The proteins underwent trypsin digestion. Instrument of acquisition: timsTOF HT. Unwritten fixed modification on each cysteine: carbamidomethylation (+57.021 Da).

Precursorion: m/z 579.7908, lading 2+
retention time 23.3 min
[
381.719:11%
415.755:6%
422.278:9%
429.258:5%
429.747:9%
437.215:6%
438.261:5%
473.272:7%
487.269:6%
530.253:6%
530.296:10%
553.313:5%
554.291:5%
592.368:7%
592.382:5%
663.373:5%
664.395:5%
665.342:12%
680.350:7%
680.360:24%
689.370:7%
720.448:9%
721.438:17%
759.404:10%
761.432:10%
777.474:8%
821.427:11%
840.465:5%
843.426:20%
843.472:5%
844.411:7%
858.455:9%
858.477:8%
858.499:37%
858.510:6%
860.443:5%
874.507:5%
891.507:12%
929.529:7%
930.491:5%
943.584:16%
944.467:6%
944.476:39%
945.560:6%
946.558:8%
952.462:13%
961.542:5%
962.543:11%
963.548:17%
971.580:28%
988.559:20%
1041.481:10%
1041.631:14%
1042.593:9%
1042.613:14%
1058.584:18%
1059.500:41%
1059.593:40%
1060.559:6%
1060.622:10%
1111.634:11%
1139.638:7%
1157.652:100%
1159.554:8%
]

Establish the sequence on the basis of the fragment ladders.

The precursor m/z of 579.7908 at charge 2+ translates to a neutral mass of 1157.567 Da.

y-ion ladder, read starting at the C-terminus, from H2O plus a proton (19.018):
y? 422.278: +403.260 = residues left unassigned
y? 680.360: +258.082 = a gap consistent with E + E
y? 843.426: +163.066 = Y
y? 944.476: +101.050 = T
y? 1059.500: +115.024 = D
From the end of the y ladder to the whole peptide (MH+): 99.07 = V

Sequence with mass gaps: VDTY[258.082 Da][403.260 Da].

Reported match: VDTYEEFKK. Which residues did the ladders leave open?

EE accounts for the 258.082 gap (calc. 258.085).
FKK accounts for the 403.260 gap (calc. 403.258).
Peptide mass: 1157.560 Da (calculated).

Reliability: 99%
Identified fragments: y8 1059.500, y7 944.476, y5 680.360, y6 843.426, y8-H2O 1041.481, y3 422.278, y8²⁺ 530.253